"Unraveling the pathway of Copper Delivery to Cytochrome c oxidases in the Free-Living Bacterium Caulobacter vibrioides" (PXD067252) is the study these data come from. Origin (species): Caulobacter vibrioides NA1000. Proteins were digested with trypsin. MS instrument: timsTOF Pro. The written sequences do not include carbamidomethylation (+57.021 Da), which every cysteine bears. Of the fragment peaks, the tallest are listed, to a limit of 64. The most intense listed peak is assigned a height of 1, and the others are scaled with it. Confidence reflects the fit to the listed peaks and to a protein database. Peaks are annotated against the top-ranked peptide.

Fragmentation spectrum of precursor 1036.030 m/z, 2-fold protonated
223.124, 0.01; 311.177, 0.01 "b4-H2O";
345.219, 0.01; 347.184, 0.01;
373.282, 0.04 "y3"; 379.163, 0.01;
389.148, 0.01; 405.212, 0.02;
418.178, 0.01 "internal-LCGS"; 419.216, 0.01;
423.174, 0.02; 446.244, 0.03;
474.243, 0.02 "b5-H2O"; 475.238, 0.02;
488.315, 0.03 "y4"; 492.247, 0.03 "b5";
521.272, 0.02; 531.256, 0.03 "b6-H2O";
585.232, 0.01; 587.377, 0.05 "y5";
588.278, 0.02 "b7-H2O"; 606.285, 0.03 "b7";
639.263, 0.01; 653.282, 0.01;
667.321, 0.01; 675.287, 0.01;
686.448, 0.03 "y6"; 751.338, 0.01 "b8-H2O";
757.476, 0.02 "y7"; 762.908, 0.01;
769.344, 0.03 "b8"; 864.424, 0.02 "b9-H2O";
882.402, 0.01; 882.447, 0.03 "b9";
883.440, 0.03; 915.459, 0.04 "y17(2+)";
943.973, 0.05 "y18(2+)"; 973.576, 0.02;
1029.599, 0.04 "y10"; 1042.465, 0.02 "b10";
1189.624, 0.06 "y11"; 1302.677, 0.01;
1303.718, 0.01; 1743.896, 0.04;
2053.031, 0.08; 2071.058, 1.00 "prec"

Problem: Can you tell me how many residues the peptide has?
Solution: Peptide length = 20 residues.

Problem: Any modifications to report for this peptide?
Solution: No, none.

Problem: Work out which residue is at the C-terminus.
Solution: Lysine [K].

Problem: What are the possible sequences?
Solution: ALGSYGGYLCGSQAVVDLLK
ID confidence: confident

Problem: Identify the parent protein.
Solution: Putative 8-amino-7-oxononanoate synthase (bioF, B8GVE2), residues 240 to 259.